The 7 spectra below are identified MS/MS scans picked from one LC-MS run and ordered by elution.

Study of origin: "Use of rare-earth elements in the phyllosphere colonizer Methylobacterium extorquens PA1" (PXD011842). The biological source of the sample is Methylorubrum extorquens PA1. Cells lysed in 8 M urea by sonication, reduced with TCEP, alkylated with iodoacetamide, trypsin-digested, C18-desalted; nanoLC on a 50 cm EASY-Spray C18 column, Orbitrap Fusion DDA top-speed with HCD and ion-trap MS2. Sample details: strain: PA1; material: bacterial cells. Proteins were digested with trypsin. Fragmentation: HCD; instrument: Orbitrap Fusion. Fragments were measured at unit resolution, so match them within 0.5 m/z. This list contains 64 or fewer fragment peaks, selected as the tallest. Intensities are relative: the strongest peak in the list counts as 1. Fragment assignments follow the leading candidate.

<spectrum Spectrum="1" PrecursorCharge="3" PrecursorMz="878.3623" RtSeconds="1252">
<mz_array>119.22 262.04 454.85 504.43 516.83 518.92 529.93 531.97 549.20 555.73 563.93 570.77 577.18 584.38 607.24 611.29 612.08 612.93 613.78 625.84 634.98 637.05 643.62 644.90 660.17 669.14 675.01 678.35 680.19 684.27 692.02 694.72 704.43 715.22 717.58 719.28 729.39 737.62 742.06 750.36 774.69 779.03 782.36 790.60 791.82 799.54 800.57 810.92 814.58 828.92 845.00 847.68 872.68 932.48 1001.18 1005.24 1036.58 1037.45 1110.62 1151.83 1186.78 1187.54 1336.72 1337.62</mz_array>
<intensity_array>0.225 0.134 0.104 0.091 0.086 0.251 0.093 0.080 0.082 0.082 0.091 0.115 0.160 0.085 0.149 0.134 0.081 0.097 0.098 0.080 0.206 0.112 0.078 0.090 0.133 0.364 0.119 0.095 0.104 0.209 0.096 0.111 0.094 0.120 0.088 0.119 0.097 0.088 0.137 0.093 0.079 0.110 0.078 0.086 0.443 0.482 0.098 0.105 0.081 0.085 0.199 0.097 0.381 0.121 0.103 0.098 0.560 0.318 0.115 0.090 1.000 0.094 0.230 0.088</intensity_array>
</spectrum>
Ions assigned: y6+ 607.24, y7+ 678.35, y10+ 1036.58, y10++ 518.92, y18++ 932.48, y19++ 1001.18, y22++ 1186.78, y22+++ 791.82, y23+++ 845.00, b2+ 262.04, b11++ 634.98, b12++ 684.27, b13++ 742.06, b14++ 799.54, precursor-H2O+++ 872.68, y10+ isotope 1037.45
Rank 1: TC[Carbamidomethyl]PNC[Carbamidomethyl]HGRGEVVDDPC[Carbamidomethyl]TAC[Carbamidomethyl]SGAGR
Match confidence: strong
Could also be: none found
Theoretical neutral mass: 2632.0635 Da
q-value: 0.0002
Observed mass: 2632.065 Da

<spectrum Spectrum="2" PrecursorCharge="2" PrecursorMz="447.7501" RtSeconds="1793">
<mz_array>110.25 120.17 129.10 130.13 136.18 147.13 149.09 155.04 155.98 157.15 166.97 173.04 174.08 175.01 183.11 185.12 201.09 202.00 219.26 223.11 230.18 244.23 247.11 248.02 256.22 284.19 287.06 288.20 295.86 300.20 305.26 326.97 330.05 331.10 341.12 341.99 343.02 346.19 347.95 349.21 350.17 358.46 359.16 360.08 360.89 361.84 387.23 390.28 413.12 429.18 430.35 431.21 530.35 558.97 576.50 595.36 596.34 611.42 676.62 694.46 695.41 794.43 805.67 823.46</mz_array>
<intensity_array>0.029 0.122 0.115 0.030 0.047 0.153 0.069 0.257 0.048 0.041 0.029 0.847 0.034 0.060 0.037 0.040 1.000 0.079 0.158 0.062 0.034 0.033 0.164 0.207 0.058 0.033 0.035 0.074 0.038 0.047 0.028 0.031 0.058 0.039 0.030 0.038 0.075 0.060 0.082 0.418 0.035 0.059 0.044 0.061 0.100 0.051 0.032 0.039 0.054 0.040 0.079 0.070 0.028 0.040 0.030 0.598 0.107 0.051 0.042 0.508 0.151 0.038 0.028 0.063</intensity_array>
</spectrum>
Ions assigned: y1+ 147.13, y2+ 248.02, y3+ 349.21, y5+ 595.36, y6+ 694.46, y6++ 347.95, y7+ 823.46, b2+ 201.09, b3+ 300.20, y1-H2O+ 129.10, y2-H2O+ 230.18, y4-H2O+ 430.35, b2-H2O+ 183.11, b4-H2O+ 429.18, a2+ 173.04, Imm-F 120.17, y3+ isotope 350.17, y5+ isotope 596.34, y6+ isotope 695.41
Rank 1: AEVFVTTK
Match confidence: very strong
Could also be: none found
Theoretical neutral mass: 893.4858 Da
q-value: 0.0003
Observed mass: 893.486 Da

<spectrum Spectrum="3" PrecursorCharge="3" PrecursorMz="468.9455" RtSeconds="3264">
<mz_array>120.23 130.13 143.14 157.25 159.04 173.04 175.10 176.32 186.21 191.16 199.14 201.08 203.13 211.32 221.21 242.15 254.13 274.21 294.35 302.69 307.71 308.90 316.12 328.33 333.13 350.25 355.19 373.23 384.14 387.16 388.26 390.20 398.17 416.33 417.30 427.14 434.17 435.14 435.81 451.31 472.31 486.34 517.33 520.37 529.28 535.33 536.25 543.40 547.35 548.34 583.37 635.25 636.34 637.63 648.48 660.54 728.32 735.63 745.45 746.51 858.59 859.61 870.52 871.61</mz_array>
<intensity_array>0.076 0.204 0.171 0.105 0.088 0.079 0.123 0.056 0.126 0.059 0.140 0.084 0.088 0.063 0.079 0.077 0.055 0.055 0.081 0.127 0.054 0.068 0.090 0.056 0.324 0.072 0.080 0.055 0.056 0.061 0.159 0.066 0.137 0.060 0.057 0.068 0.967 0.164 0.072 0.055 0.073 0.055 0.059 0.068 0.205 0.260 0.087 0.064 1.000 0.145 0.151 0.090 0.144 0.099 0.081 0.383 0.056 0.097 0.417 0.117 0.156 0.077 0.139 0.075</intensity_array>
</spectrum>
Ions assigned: y1+ 175.10, y3+ 333.13, y4+ 434.17, y5+ 547.35, y5++ 274.21, y6+ 660.54, y8+ 870.52, y8++ 435.81, b2+ 203.13, b4+ 388.26, b5+ 535.33, b7+ 745.45, b7++ 373.23, b8+ 858.59, b9++ 486.34, y4-H2O+ 416.33, y5-H2O+ 529.28, b3-H2O+ 242.15, b5-H2O+ 517.33, b6-H2O++ 307.71, Imm-F 120.23, y4+ isotope 435.14, b5+ isotope 536.25, y5+ isotope 548.34, b7+ isotope 746.51, b8+ isotope 859.61, y8+ isotope 871.61
Rank 1: TTGKFPLILTTGR
Match confidence: very strong
Could also be: none found
Theoretical neutral mass: 1403.8136 Da
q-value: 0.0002
Observed mass: 1403.815 Da

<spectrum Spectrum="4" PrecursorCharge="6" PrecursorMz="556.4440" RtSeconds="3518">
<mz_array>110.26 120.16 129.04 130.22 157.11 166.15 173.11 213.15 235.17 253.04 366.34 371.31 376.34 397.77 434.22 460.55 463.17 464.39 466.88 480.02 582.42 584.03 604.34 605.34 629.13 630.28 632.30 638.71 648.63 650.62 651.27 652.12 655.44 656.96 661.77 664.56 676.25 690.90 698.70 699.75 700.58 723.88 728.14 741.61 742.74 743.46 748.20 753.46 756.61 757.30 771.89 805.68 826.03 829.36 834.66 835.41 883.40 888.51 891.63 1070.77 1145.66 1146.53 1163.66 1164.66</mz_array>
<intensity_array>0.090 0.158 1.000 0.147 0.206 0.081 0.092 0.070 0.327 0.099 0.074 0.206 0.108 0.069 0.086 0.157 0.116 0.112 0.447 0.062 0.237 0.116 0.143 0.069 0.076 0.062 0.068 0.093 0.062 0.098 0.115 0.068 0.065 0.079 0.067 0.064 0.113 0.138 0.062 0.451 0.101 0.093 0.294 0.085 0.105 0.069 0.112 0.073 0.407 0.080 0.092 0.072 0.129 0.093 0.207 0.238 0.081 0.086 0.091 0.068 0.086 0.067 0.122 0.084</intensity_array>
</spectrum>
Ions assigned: y3+ 376.34, y5+ 604.34, y6+ 741.61, y6++ 371.31, y7+ 888.51, y10+ 1163.66, y10++ 582.42, y12++ 699.75, y17+++ 676.25, b2+ 157.11, b21+++ 753.46, y10-H2O+ 1145.66, a2+ or y1-H2O+ 129.04, Imm-H 110.26, Imm-F 120.16, y5+ isotope 605.34, y10+ isotope 1164.66
Rank 1: GVLGVTDRPNVSIDFNHDPHSSTFHLDQTK
Match confidence: strong
Could also be: none found
Theoretical neutral mass: 3332.6174 Da
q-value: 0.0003
Observed mass: 3332.620 Da

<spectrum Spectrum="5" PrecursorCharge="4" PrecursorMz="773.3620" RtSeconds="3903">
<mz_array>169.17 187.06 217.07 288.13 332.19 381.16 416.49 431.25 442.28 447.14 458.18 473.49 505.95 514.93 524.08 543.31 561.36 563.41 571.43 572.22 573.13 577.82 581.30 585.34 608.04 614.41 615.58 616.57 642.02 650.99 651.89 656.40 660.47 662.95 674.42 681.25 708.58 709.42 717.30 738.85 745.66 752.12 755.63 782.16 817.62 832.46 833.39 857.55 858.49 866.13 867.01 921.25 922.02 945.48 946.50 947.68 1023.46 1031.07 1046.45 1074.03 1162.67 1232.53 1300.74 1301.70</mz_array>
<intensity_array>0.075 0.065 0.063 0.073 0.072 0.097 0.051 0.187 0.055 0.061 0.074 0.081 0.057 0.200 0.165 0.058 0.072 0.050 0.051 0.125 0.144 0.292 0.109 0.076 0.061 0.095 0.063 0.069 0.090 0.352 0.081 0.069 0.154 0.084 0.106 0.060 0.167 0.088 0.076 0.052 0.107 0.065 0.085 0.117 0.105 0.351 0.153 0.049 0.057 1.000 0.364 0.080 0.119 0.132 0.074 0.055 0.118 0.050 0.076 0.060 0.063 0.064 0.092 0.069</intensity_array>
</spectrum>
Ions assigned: y3+ 381.16, y11+ 1300.74, y11++ 650.99, y13++ 782.16, y14++ 817.62, y15++ 866.13, y15+++ 577.82, y18++ 1023.46, b4+ 458.18, b7+ 717.30, b8+ 832.46, b9+ 945.48, b9++ 473.49, b10+ 1046.45, b10++ 524.08, b11++ 581.30, b12+ 1232.53, y6+ or y12++ 708.58, b8+ isotope 833.39, b9+ isotope 946.50, y11+ isotope 1301.70
Rank 1: RVMADGSDLTDAQPAFDPQTHEPMVSFK
Match confidence: very strong
Could also be: none found
Theoretical neutral mass: 3089.4223 Da
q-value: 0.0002
Observed mass: 3089.419 Da

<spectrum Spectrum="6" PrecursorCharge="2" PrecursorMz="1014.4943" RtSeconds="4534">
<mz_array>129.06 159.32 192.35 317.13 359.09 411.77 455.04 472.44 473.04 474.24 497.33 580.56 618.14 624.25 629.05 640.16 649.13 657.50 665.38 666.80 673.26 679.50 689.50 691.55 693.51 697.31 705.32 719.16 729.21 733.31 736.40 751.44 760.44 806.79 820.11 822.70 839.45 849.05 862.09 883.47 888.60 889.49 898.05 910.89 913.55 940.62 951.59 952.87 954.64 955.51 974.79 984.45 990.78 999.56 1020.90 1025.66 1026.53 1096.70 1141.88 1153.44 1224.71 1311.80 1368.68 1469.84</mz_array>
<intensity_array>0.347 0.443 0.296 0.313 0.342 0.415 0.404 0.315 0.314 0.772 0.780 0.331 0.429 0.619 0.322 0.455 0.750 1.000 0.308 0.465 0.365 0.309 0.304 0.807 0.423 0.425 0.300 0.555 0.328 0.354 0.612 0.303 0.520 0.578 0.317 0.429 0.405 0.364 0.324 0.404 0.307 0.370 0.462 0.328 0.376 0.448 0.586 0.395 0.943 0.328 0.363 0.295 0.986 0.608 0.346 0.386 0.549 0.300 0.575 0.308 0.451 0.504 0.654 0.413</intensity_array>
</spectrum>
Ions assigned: y6+ 665.38, y7+ 736.40, y8+ 883.47, y9+ 954.64, y10+ 1025.66, y11+ 1096.70, y13+ 1224.71, y14+ 1311.80, y15+ 1368.68, y16+ 1469.84, b4+ 359.09, a2+ 159.32, y9+ isotope 955.51
Rank 1: SVGDVTTGSGAAAAFAQSAFGR
Match confidence: very strong
Could also be: none found
Theoretical neutral mass: 2026.9708 Da
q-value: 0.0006
Observed mass: 2026.974 Da

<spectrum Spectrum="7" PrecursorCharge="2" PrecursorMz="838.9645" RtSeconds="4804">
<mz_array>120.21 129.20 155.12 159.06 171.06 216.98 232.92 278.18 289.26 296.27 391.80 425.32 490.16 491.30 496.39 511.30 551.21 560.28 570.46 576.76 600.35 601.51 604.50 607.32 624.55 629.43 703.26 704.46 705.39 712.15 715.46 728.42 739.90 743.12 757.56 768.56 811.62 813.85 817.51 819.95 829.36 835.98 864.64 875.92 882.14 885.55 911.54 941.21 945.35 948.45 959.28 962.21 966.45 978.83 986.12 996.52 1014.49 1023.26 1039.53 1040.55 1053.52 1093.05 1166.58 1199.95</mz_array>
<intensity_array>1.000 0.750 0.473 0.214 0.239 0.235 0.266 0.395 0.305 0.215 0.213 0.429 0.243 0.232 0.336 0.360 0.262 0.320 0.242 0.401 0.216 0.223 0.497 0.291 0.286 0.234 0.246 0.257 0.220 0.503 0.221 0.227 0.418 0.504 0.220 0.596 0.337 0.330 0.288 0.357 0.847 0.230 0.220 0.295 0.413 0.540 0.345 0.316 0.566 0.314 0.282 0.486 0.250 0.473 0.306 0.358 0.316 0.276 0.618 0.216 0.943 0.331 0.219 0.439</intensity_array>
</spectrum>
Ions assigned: y2+ 278.18, y8+ 996.52, y9+ 1053.52, y10+ 1166.58, b5+ 511.30, b6+ 624.55, b9+ 1014.49, y1-H2O+ 129.20, b6-NH3+ 607.32, Imm-F 120.21, Imm-W 159.06
Rank 1: AKPTLLGWFVGQTMK
Match confidence: strong
Could also be: none found
Theoretical neutral mass: 1675.9120 Da
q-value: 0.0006
Observed mass: 1675.914 Da